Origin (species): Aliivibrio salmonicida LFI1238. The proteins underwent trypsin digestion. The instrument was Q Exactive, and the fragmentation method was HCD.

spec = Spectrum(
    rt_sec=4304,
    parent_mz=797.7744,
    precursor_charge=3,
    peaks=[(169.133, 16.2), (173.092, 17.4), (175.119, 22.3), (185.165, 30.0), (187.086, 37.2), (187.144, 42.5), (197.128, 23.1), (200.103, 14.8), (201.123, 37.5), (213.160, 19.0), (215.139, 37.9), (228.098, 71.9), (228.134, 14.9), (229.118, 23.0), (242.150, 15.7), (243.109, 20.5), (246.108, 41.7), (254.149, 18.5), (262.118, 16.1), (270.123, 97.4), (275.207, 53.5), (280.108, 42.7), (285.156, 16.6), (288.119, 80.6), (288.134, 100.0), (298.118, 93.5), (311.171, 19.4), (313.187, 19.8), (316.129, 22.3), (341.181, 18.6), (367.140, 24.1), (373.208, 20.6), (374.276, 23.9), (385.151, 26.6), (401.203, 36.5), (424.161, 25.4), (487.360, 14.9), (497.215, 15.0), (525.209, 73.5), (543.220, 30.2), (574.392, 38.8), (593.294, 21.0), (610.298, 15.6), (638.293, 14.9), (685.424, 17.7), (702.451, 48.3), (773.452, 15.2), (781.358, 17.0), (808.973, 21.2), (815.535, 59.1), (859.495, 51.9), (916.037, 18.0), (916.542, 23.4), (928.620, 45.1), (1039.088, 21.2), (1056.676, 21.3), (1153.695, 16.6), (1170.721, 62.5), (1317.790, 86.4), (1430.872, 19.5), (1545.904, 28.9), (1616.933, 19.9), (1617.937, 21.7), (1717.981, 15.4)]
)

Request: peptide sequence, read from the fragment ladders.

The precursor at m/z 797.7744 with charge 3+ has a neutral mass of 2390.301 Da.

y ladder from the C-terminus, baseline water + proton = 19.018:
y2 275.207: +256.189 = perhaps K + K
y3 374.276: +99.069 = V
y4 487.360: +113.084 = L/I
y5 574.392: +87.032 = S
y6 702.451: +128.059 = Q
y7 815.535: +113.084 = L/I
y8 928.620: +113.085 = L/I
y9 1056.676: +128.056 = Q
y10 1170.721: +114.045 = N
y11 1317.790: +147.069 = F
y12 1430.872: +113.082 = L/I
y13 1545.904: +115.032 = D
y14 1616.933: +71.029 = A
y15 1717.981: +101.048 = T
The last y ion falls 673.33 short of MH+, which corresponds to a gap, not read here

Putting the steps together: [673.33 Da]TADLFNQLLQSLV[256.189 Da]. This is not a full sequence. Any L could be I.

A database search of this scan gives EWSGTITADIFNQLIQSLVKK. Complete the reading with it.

- EWSGTI: calculated 673.307, observed 673.33
- KK: calculated 256.190, observed 256.189
Calculated mass 2390.285 Da; observed 2390.301 Da.

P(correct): 0.90
Peak identities: 173.092 = TA internal | 185.165 = LV-CO internal | 187.144 = TI-CO internal | 197.128 = TI-H2O internal | 201.123 = SL internal | 213.160 = LV internal | 215.139 = TI internal | 228.098 = SGT-H2O internal | 229.118 = DI internal | 242.150 = QL internal | 243.109 = NQ internal | 246.108 = SGT internal | 262.118 = FN internal | 275.207 = y2 | 288.119 = TAD internal | 288.134 = a2 | 298.118 = b2-H2O | 316.129 = b2 | 373.208 = GTIT internal | 374.276 = y3 | 385.151 = b3-H2O | 401.203 = ITAD internal | 487.360 = y4 | 543.220 = b5-H2O | 574.392 = y5 | 685.424 = y6-NH3 | 702.451 = y6 | 773.452 = y13 2+ | 808.973 = y14 2+ | 815.535 = y7 | 859.495 = y15 2+ | 916.037 = y16 2+ | 916.542 = y16 2+ isotope | 928.620 = y8 | 1056.676 = y9 | 1153.695 = y10-NH3 | 1170.721 = y10 | 1317.790 = y11 | 1430.872 = y12 | 1545.904 = y13 | 1616.933 = y14 | 1617.937 = y14 isotope | 1717.981 = y15